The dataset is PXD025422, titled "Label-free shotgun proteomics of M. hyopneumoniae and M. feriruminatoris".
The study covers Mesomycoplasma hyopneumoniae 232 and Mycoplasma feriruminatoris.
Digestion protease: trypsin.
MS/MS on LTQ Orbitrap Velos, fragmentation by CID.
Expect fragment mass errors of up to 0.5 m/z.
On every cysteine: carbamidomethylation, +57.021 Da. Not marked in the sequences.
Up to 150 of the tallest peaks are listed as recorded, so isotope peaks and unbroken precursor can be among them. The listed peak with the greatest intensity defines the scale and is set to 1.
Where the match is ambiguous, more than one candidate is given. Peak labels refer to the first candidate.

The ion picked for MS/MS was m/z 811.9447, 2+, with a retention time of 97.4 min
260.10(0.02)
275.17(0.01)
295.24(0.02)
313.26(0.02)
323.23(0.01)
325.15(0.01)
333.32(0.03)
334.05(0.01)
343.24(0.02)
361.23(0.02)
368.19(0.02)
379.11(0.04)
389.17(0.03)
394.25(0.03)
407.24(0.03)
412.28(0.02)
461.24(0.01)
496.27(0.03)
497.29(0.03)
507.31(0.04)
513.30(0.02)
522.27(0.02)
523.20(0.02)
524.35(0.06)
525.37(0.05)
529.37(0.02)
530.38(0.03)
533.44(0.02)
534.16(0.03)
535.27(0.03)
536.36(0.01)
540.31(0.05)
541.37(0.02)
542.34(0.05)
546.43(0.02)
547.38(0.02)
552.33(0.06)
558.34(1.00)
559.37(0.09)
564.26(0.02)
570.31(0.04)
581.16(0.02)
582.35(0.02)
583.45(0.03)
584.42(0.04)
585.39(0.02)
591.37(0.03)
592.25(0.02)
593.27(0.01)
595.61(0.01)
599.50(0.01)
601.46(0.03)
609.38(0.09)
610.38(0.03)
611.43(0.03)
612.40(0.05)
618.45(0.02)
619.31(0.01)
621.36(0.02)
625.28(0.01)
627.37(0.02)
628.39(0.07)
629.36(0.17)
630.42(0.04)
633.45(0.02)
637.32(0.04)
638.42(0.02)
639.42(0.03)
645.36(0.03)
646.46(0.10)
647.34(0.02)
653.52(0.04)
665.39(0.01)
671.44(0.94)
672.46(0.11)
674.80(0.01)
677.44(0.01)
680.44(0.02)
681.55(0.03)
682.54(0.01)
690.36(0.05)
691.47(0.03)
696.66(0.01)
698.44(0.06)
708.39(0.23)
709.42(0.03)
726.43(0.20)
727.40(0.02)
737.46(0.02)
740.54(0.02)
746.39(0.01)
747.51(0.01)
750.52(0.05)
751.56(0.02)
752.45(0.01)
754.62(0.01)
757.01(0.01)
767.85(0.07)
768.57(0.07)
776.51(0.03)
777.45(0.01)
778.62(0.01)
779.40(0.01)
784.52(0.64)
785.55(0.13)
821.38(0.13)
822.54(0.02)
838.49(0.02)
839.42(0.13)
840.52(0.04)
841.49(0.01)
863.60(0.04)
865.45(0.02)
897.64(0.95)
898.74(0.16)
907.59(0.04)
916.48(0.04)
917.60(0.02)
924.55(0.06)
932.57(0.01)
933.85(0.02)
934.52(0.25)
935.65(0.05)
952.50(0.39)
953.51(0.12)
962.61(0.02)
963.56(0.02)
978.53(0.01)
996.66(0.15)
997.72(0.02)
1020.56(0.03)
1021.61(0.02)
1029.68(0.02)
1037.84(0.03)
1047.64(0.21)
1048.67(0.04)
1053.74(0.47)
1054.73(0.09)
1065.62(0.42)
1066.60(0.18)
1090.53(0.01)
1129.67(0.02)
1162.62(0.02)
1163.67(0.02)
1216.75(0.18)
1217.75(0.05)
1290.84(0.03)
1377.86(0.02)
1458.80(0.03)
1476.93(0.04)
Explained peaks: 333.32 -> y3, 558.34 -> y5, 671.44 -> y6, 784.52 -> y7, 897.64 -> y8, 996.66 -> y9, 1053.74 -> y10, 1216.75 -> y11, 260.10 -> b3, 407.24 -> b4, 570.31 -> b5, 726.43 -> b7, 839.42 -> b8, 952.50 -> b9, 1065.62 -> b10, 1162.62 -> b11, 1290.84 -> b12, 1476.93 -> b14, 540.31 -> y5-H2O, 653.52 -> y6-H2O, 389.17 -> b4-H2O, 552.33 -> b5-H2O, 708.39 -> b7-H2O, 821.38 -> b8-H2O, 934.52 -> b9-H2O, 1047.64 -> b10-H2O, 1458.80 -> b14-H2O, 379.11 -> a4, 542.34 -> a5, 924.55 -> a9, 559.37 -> y5 M+1, 672.46 -> y6 M+1, 709.42 -> b7-H2O M+1, 727.40 -> b7 M+1, 785.55 -> y7 M+1, 822.54 -> b8-H2O M+1, 840.52 -> b8 M+1, 898.74 -> y8 M+1, 935.65 -> b9-H2O M+1, 953.51 -> b9 M+1, 997.72 -> y9 M+1, 1048.67 -> b10-H2O M+1, 1054.73 -> y10 M+1, 1066.60 -> b10 M+1, 1163.67 -> b11 M+1, 1217.75 -> y11 M+1
Putative peptide: SDGFYGVLLLPQSVK
Confidence: 99%
Molecular formula: C76H119N17O22
Mass error: +2.0 ppm
Share of listed intensity explained: 74%
Bond coverage: 11 of 14
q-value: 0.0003
Protein: Protein p97 cilium adhesin (P97, Q601L9)
Taxon: Mesomycoplasma hyopneumoniae
Order not fixed by the main ion series: S1-G3, S13-V14